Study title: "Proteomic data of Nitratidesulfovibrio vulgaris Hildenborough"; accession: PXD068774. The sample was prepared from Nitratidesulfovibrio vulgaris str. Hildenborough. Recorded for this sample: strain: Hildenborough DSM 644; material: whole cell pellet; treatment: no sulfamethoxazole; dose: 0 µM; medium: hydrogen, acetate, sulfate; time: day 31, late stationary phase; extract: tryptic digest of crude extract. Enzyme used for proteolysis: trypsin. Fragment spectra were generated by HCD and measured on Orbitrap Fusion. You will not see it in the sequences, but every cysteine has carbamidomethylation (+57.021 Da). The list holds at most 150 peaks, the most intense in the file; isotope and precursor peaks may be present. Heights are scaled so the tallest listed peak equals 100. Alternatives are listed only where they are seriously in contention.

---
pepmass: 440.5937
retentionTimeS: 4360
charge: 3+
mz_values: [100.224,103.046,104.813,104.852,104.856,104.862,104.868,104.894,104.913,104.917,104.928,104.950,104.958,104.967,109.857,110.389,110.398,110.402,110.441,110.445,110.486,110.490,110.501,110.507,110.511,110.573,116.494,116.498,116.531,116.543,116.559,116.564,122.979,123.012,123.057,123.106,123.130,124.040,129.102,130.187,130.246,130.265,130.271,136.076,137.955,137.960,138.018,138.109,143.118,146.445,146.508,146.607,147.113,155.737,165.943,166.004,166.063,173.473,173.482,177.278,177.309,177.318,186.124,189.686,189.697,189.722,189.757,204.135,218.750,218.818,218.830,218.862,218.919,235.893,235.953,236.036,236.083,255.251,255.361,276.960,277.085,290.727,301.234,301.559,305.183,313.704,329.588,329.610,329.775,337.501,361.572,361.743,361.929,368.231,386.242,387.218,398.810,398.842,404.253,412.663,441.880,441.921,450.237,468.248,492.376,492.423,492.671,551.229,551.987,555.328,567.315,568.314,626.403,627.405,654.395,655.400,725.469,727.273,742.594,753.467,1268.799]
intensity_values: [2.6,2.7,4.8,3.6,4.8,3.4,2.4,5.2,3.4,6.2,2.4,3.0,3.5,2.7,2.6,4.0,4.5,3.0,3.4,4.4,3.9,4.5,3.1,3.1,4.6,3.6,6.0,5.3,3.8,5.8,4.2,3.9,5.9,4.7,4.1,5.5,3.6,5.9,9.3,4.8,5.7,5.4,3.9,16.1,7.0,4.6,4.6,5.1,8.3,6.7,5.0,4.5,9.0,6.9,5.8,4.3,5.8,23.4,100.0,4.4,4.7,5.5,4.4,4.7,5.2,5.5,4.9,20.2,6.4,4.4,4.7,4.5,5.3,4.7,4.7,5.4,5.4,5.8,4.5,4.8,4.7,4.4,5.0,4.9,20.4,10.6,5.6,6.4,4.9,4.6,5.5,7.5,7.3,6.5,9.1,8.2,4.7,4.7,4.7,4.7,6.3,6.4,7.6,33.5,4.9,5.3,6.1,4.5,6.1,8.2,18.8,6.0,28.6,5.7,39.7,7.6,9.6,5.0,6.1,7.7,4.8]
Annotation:
y1-H2O 129.10
Imm-Y 136.08
y1 147.11
y2-H2O 186.12
y2 204.14
y3 305.18
b7-H2O(2+) 368.23
y4-H2O 450.24
y4 468.25
b5 555.33
y5 567.32
y5+i 568.31
a6 626.40
a6+i 627.41
b6 654.40
b6+i 655.40
a7 725.47
b7 753.47
What it could be:
- LLRDGVVVYTGK (near certain, 99%)
Elemental formula: C60H102N16O17 | Precursor error: -1.2 ppm | Cleavages seen: 7 of 11 | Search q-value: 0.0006 | Protein: Translation initiation factor IF-2 (infB, Q72ER1) | Protein positions: 1020-1031 | Measured neutral mass: 1318.759 Da